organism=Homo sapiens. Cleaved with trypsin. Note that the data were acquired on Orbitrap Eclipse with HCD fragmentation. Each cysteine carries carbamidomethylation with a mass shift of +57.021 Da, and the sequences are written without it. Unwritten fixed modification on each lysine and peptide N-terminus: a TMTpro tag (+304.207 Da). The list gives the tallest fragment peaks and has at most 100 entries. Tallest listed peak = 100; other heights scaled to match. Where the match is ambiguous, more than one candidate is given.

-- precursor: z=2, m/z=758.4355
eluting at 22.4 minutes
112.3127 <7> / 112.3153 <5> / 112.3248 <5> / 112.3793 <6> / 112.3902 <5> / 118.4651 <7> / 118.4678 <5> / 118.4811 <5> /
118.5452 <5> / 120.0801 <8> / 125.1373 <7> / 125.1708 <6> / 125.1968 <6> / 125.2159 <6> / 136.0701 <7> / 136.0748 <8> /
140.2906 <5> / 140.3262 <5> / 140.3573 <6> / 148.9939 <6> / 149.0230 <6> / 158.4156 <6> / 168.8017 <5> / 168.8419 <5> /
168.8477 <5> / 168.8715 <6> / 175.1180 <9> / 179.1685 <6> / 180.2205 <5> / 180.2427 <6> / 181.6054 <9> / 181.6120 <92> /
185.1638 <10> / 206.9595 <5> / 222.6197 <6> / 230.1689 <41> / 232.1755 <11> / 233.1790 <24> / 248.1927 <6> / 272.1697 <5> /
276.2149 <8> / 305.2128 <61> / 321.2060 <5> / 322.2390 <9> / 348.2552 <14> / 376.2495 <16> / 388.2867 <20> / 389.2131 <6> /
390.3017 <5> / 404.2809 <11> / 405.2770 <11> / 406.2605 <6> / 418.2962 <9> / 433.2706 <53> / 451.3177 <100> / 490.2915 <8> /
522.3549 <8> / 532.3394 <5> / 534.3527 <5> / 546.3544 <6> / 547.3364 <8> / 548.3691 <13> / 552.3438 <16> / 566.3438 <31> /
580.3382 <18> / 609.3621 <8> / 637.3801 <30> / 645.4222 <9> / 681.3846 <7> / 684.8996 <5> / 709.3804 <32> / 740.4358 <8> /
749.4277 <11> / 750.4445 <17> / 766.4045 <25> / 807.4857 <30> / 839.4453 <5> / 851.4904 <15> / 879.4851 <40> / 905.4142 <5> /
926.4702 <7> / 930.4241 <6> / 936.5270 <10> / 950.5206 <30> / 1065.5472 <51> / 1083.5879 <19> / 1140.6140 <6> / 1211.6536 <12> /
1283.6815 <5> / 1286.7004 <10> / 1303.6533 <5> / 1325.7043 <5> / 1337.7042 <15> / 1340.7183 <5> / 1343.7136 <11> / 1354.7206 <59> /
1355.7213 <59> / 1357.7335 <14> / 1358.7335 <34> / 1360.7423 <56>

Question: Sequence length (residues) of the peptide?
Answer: 8 residues in total.

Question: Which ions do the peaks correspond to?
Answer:
451.3177 y1
305.2128 cleaved tag
433.2706 b1
1065.5472 b7
879.4851 b5
709.3804 b3
566.3438 y2
637.3801 y3
950.5206 b6
807.4857 y5
766.4045 b4
1083.5879 y7
580.3382 b2
552.3438 a2
851.4904 a5
749.4277 parent-H2O^2+
405.2770 a1
936.5270 y6
120.0801 immonium F
681.3846 a3

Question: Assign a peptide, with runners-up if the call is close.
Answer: QFEGLADK
Chance of being right: 99%

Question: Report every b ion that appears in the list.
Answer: b1, b2, b3, b4, b5, b6 and b7.

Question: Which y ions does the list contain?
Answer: y1, y2, y3, y5, y6 and y7.